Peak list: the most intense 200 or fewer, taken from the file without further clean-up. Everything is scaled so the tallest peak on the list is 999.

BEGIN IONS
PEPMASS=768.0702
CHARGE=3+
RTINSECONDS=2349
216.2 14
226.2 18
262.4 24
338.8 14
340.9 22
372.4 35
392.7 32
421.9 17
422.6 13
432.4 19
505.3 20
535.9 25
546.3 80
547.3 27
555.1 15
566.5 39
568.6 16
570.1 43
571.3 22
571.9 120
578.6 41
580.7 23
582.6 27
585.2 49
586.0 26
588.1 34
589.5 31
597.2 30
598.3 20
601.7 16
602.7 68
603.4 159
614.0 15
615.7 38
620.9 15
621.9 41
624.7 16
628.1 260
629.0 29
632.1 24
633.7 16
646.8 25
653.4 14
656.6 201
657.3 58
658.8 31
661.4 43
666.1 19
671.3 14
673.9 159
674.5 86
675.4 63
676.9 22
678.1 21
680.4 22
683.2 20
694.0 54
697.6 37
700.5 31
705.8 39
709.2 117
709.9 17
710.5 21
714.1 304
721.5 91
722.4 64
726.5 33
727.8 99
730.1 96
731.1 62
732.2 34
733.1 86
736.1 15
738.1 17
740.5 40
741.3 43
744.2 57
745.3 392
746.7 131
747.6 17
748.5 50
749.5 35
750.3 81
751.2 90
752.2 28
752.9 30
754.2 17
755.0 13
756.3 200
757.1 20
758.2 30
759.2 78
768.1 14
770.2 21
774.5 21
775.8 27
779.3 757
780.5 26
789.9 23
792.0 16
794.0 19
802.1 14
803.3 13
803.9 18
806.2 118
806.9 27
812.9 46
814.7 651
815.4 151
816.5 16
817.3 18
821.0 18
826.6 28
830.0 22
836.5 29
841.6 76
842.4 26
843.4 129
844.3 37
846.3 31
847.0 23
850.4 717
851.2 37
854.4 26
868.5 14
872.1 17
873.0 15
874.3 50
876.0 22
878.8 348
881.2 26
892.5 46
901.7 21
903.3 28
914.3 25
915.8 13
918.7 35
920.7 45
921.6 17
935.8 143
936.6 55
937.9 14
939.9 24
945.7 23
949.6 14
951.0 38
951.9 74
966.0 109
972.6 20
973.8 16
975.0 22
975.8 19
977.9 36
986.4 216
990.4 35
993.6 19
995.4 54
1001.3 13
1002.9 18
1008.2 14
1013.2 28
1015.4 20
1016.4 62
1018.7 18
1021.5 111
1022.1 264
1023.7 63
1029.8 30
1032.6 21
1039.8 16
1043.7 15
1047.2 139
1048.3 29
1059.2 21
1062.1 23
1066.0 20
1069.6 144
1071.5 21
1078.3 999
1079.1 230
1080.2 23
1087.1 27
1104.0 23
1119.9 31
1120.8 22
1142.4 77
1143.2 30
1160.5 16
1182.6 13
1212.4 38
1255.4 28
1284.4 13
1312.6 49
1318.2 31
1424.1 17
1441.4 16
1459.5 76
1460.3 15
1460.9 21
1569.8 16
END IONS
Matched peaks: y5 = 546.3, y6 = 603.4, y7 = 674.5, y8 = 745.3, y10 = 990.4, y11 = 1047.2, y15^2 = 730.1, b5 = 597.2, b7 = 843.4, b9 = 1071.5, b11^2 = 628.1, b12 = 1312.6, b12^2 = 656.6, b13^2 = 714.1, b14^2 = 779.3, b15^2 = 814.7, b16^2 = 850.4, b17^2 = 878.8, b18^2 = 935.8, b19^2 = 986.4, b20^2 = 1022.1, b21^2 = 1078.3, y15-H2O^2 = 721.5, b21-H2O^2 = 1069.6, b10^2 or y12-H2O^2 = 571.9, b15-H2O^2 or b15-NH3^2 = 806.2, y5 13C = 547.3, b7 13C = 844.3, y11 13C = 1048.3
Interpretation: RVPPM(ox)FVPMAIGNMAAGNTAIK
Probability correct: 99%
Other possibilities: none in contention
Mass error: +4.0 ppm | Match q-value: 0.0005 | Protein match: 3-oxoacyl-[acyl-carrier-protein] synthase 2 (C8U37_10974, A0A2T5IKG9) | Position in protein: 127-148 | Neutral mass: 2301.189 Da

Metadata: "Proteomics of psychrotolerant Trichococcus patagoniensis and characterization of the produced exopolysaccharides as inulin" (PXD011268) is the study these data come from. The sample analysed here came from Trichococcus patagoniensis. Sample details: strain: DSM 18806T; material: cells; treatment: growth at 30 °C; extract: French press lysate, in-gel tryptic digest; fraction: gel slice b. Digestion protease: trypsin. Spectra were recorded on LTQ Orbitrap using CID fragmentation. Expect fragment mass errors of up to 0.5 m/z.